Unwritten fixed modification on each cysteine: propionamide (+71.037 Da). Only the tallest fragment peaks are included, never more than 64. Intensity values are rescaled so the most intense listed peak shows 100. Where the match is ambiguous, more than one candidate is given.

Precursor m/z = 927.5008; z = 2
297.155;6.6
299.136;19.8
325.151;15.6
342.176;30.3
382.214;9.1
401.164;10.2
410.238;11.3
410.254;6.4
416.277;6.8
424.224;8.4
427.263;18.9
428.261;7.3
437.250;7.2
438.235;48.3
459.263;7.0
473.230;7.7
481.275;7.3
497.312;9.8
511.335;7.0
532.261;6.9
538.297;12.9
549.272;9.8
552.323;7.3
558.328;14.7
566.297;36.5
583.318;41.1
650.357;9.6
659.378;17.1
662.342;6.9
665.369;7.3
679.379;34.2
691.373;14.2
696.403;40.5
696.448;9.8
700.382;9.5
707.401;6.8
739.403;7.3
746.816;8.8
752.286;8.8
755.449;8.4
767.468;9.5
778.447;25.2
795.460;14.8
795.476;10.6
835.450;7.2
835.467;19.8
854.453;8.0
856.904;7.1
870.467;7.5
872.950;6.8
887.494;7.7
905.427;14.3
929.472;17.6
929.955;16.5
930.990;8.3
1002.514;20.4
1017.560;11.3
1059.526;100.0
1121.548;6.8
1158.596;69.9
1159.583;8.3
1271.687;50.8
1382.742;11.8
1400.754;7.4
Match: ANVGIQIVGDDLTVTNPK (prob. 0.98)
Modified residues: none
Calculated monoisotopic mass: 1852.9894 Da
Species: Homo sapiens
Neutral mass: 1852.987 Da
Specificity: one end was not made by the enzyme
Annotated peaks: b4-NH3+ = 325.151, b4+ = 342.176, b5-H2O+ = 437.250, b5-NH3+ = 438.235, y4+ = 459.263, y5+ = 558.328, b6-NH3+ = 566.297, b6+ = 583.318, y6+ = 659.378, b7-NH3+ = 679.379, y13-H2O++ = 691.373, b7+ = 696.403, y13++ = 700.382, b8-NH3+ = 778.447, b8+ = 795.476, b9-NH3+ = 835.467, y8-NH3+ = 870.467, y8+ = 887.494, y9+ = 1002.514, y10+ = 1059.526, y11+ = 1158.596, y12+ = 1271.687, y13-NH3+ = 1382.742

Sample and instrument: In terms of species, the sample is from Homo sapiens. Sample conditions: material: cerebral cortex; clinical group: Alzheimer disease; extract: sarkosyl-insoluble fraction. Peptides were produced with trypsin as the protease. Instrument = timsTOF Pro.